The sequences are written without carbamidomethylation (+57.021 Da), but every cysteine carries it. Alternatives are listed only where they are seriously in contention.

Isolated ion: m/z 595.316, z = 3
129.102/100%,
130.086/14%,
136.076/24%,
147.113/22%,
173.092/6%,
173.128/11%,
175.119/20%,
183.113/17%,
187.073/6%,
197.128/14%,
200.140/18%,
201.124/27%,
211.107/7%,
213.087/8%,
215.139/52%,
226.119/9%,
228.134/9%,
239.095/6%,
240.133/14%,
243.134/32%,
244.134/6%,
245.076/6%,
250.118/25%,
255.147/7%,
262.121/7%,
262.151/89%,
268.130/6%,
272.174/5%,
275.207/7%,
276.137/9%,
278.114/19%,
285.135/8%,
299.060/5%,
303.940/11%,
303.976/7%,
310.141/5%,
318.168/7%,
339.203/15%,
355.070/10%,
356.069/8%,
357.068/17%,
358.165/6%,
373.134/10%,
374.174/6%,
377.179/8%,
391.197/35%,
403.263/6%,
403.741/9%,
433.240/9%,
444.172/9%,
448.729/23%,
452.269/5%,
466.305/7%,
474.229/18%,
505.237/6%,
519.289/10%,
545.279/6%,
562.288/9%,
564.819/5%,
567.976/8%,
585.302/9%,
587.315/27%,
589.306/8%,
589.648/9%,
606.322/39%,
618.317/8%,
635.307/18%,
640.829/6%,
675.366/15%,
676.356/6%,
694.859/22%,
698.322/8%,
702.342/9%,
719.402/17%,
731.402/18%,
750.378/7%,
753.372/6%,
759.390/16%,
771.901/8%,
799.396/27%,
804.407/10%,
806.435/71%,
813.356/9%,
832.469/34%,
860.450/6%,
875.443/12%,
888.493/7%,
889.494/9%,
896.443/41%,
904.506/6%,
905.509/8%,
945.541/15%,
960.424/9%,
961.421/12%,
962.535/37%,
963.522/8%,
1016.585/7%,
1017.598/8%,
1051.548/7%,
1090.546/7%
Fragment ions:
175.12 y_1
215.14 a_2
243.13 b_2
262.15 y_2
310.14 int. PPD
377.18 y_3
391.20 y_7-H2O²⁺
448.73 y_8²⁺
466.31 b_4-H2O
474.23 y_4
587.32 y_5
589.31 precursor-H2O³⁺
635.31 int. PPDIPD
702.34 y_6
799.40 y_7
888.49 b_7
896.44 y_8
Candidates: {"EIKLEM(ox)KPPDIPDSR": "99%"}
Formula: C77H130N20O26S | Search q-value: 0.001 | From protein: Titin (Ttn, A2ASS6) | Measured neutral mass: 1782.926 Da | Residues whose order the peaks leave open: E1-I2, K3-K7
Probably mixed in: EVGVSISGSTVR (2+), giving y_5 519.29, y_6 606.32, y_7 719.40, y_8 806.44, y_9 905.51

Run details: Species: Mus musculus. Digestion enzyme: trypsin. Run on Q Exactive HF, fragmented with HCD.